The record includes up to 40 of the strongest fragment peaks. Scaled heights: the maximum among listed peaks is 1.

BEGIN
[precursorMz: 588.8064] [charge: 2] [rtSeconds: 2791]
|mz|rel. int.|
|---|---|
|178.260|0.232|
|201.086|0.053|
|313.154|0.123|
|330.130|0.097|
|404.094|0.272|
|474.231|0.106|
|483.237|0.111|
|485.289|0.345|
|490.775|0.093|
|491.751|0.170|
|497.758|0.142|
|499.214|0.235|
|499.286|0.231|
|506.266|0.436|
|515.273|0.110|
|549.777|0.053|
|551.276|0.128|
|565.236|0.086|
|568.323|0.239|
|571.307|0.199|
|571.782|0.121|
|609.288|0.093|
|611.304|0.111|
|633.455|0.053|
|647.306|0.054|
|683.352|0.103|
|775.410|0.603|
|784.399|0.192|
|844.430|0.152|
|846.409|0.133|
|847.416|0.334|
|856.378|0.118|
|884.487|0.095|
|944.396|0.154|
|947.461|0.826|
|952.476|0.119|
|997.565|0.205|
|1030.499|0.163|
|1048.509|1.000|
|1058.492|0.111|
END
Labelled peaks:
313.154  y2 +FF
568.323  y4 +RV
683.352  y5 +D
784.399  y6 +T
947.461  y7 +Y
474.231  y7^2
1048.509  y8 +T
609.288  b5
506.266  b8^2 +RVF
1030.499  y8-18
497.758  b8-17^2
First choice: KTYTDRVFF (confidence 0.99)
Modifications: none | Chemical formula: C56H81N13O15 | Calculated monoisotopic mass: 1175.5975 Da | Precursor error: +0.6 ppm | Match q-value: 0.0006 | Protein's organism: Homo sapiens | Measured neutral mass: 1175.598 Da | Residues the ladder does not order: R6-V7

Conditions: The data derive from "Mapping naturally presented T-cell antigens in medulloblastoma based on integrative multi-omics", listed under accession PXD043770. The biological source of the sample is Homo sapiens. Sample conditions: material: brain tumor tissue; clinical group: medulloblastoma; extract: HLA class I immunoprecipitation (W6/32). Digestion protocol: none (no protease). The spectra come from Orbitrap Fusion Lumos, and fragmentation was by CID.